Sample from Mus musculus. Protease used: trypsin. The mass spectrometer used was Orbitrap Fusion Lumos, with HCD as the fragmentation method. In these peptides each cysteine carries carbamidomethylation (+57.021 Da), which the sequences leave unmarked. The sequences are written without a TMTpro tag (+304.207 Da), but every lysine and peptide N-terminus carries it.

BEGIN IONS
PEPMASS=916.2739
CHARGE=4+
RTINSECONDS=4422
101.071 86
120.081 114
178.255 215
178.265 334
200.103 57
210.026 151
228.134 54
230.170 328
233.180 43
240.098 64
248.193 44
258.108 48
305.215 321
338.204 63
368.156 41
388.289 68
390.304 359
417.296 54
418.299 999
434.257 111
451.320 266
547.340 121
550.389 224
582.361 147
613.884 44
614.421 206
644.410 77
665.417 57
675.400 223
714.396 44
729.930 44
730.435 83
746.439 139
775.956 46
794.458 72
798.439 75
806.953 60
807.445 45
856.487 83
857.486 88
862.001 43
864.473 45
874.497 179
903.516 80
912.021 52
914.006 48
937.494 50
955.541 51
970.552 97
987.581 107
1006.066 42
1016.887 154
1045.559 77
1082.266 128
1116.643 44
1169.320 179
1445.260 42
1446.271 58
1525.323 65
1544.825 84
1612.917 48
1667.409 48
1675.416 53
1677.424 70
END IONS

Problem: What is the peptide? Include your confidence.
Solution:
- IPVPEDKYTALVDQEEKEDVK | almost certain, 99%

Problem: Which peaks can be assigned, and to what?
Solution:
101.07	Q immonium
240.10	internal QE-18
258.11	internal QE
305.22	tag ion
390.30	a1
418.30	b1
451.32	y1
550.39	y2
613.88	y5(2+)
614.42	b3
665.42	y3
775.96	b8(2+)
794.46	y4
798.44	y8-17(2+)
806.95	y8(2+)
862.00	b10(2+)
864.47	y9(2+)
912.02	parent-17(4+)
914.01	y10(2+)
937.49	internal PEDKY
955.54	b6
970.55	y11(2+)
1006.07	y12(2+)
1016.89	y18(3+)
1082.27	y20(3+)
1612.92	y8